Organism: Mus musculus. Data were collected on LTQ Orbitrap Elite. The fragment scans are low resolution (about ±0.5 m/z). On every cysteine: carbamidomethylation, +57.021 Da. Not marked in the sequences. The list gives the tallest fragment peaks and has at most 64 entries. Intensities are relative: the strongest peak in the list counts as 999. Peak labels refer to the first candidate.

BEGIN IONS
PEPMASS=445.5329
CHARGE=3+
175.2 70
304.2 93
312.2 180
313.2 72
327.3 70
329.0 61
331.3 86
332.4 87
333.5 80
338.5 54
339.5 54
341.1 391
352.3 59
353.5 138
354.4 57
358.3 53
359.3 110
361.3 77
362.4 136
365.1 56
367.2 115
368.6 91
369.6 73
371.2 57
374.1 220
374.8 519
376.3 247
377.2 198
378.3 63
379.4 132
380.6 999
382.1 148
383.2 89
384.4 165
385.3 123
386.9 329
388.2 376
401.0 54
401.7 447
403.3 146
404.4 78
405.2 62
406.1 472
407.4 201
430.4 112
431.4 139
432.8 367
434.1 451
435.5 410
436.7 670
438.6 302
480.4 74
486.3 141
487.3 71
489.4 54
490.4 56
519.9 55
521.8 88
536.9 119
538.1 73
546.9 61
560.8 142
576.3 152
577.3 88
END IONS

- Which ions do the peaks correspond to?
  175.2 y1+ +R, 576.3 y4+ +IKC, 304.2 b2+ +RF, 380.6 b5++ +T(+79.97)CN, 436.7 b6++ +I, 331.3 b5-H3PO4++

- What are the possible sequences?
  RFT(+79.97)CNIKCR [highly likely, 95%]

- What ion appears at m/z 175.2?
  m/z 175.2 is identified as y1+, representing the last residue (R), charge 1+.